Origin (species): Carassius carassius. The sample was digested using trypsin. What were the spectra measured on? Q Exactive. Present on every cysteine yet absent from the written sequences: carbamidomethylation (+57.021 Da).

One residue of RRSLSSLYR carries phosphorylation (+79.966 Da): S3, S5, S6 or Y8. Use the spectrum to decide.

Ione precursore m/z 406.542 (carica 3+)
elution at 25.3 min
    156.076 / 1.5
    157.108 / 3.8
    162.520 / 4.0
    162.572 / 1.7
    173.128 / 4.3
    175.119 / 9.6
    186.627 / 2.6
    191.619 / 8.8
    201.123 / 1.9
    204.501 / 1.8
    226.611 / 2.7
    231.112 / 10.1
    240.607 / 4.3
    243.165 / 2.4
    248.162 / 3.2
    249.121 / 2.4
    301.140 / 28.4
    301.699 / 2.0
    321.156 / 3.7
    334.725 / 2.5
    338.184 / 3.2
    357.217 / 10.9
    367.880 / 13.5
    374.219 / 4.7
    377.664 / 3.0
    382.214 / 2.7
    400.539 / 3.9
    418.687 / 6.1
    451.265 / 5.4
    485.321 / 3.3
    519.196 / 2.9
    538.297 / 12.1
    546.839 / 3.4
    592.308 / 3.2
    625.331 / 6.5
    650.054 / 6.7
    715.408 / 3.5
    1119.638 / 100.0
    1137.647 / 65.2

The peptide is RRS(ph)LSSLYR; the site is S3. The ions b3++ at 240.607 and y5 at 625.331 fit S3 and not S5. Take b3++ at 240.607, y4 at 538.297 and y5 at 625.331: this evidence fits S3 and not S6. Putting the modification on S3 matches y3 at 451.265, y4 at 538.297 and y5 at 625.331; putting it on Y8 does not.

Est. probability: 0.99
Interpreted peaks: b2++ (157.108) | y1 (175.119) | b3-H3PO4++ (191.619) | b3++ (240.607) | b4-H3PO4++ (248.162) | y2-NH3 (321.156) | y2 (338.184) | precursor-H2O+++ (400.539) | y3 (451.265) | y4 (538.297) | y5 (625.331)